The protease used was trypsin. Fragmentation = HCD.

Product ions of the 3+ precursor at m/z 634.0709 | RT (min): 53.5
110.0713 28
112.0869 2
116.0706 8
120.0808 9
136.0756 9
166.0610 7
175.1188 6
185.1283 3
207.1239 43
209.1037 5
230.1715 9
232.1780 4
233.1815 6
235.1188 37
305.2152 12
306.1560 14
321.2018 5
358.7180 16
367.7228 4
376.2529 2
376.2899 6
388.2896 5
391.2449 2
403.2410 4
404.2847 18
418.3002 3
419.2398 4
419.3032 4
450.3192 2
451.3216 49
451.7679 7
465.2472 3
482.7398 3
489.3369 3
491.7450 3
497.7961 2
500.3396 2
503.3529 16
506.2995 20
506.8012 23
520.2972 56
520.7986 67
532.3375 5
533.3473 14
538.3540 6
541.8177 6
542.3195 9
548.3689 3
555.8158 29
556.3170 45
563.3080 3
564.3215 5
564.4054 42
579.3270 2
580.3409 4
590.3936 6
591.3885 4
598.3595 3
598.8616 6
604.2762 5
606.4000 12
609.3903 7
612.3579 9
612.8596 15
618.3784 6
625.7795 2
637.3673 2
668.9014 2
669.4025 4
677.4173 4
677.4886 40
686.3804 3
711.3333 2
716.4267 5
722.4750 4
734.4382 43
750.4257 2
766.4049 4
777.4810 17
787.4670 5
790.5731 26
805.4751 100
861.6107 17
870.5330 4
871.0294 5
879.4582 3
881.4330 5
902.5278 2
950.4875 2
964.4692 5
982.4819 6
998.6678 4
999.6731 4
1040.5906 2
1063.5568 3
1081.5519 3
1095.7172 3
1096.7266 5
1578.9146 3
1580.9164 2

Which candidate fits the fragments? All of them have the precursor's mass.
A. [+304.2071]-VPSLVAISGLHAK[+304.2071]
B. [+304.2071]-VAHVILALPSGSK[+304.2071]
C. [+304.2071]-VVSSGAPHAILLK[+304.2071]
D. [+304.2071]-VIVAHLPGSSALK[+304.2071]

[+304.2071]-VVSSGAPHAILLK[+304.2071] (C).

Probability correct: 99%
Peak identities: y1 +K[+304.2071] = 451.3216, y2 +L = 564.4054, y3 +L = 677.4886, y4 +I = 790.5731, y5 +A = 861.6107, y6 +H = 998.6678, y7 +P = 1095.7172, y7 2+ = 548.3689, b1 +[+304.2071]-V = 404.2847, b2 +V = 503.3529, b4 +SS = 677.4173, b5 +G = 734.4382, b6 +A = 805.4751, b7 +P = 902.5278, b8 2+ +H = 520.2972, b9 2+ +A = 555.8158, b10 2+ +I = 612.3579, b11 2+ +L = 668.9014, b5-H2O = 716.4267, b6-H2O = 787.4670, a1 = 376.2899, a6 = 777.4810, internal AI = 185.1283, internal PH-CO = 207.1239, internal HA = 209.1037, internal PH = 235.1188, internal APH = 306.1560, internal PHAI = 419.2398, imm. H = 110.0713, cleaved tag = 305.2152, b8 2+ M+1 = 520.7986, y6 M+1 = 999.6731